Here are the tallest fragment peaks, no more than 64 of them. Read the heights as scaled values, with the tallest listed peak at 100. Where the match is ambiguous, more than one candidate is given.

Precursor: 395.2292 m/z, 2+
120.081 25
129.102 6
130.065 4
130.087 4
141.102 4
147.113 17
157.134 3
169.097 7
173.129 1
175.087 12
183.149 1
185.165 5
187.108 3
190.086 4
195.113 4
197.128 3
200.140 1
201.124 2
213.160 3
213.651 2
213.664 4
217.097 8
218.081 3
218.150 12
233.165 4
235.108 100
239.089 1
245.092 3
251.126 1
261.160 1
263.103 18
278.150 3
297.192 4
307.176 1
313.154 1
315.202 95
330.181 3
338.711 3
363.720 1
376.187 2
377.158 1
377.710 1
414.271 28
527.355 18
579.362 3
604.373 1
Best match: DFIVPAK
ID confidence: possible
Runners-up: DFLVPAK - possible
The I/L forms fit the peaks equally well.
Neutral mass: 788.444 Da
Explained peaks for the leading candidate: 147.113 y1 +K; 218.150 y2 +A; 315.202 y3 +P; 414.271 y4 +V; 527.355 y5 +I; 263.103 b2 +DF; 376.187 b3 +I; 129.102 y1-H2O; 130.087 y1-NH3; 200.140 y2-H2O; 201.124 y2-NH3; 297.192 y3-H2O; 245.092 b2-H2O; 235.108 a2; 141.102 int PA-CO; 169.097 int PA; 185.165 int IV-CO; 197.128 int VP; 213.160 int IV; 233.165 int FI-CO; 261.160 int FI; 120.081 immonium F

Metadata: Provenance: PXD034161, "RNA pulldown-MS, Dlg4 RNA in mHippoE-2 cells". Origin (species): Mus musculus. Recorded for this sample: strain: mHippoE-2; material: hippocampal cell line lysate; extract: RNA pulldown, streptavidin-agarose, biotin elution. Peptides were produced with trypsin as the protease. The instrument used was Q Exactive HF.